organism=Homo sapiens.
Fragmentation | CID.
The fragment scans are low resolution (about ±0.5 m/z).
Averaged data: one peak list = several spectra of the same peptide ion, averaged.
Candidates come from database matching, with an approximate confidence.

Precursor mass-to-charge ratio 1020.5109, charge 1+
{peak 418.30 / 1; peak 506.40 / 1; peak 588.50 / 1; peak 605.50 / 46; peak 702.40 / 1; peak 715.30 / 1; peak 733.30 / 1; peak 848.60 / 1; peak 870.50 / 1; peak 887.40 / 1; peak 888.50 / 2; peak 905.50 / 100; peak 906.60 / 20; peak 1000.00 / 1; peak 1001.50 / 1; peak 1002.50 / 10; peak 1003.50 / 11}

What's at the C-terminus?
Arginine (R).

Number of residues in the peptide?
The peptide has 10 residues.

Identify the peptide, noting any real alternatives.
DGAGDVAFIR
Chance of being right: 99%
Not ruled out: -

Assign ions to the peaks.
  605.50 y5
  905.50 y9
  1002.50 precursor-H2O
  1003.50 precursor-NH3
  906.60 y9 isotope

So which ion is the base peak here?
The peak at m/z 905.50 is the ion y9, which here means the last 9 residues (GAGDVAFIR), charge 1+.